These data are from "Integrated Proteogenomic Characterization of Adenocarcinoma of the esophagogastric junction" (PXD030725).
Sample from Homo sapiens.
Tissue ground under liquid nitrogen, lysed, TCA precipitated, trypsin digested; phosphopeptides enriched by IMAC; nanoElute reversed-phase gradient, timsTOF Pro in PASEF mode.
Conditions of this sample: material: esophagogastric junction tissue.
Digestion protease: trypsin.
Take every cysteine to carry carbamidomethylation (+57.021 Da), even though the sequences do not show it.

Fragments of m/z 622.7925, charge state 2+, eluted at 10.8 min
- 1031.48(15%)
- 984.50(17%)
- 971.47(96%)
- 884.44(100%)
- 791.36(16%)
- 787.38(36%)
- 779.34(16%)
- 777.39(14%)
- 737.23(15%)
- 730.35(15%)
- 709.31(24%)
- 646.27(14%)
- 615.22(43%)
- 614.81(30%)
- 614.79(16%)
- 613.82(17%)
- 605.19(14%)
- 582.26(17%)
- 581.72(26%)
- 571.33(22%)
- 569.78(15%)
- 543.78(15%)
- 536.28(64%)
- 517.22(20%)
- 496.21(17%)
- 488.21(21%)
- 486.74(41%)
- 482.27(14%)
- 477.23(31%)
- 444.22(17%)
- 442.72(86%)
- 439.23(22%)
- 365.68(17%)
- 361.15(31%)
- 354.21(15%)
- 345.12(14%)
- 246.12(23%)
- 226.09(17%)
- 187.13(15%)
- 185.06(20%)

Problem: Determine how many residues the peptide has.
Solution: Residues: 11.

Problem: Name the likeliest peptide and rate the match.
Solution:
1. CLSPGGHPTYR (near certain, 99%)

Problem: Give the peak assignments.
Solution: y8 = 884.44; y9 = 971.47; y8^2+ = 442.72; y4 = 536.28; y7 = 787.38; b3 = 361.15; y9-18^2+ = 477.23; b7 = 709.31; a2 = 246.12; y3 = 439.23; y6^2+ = 365.68; y6 = 730.35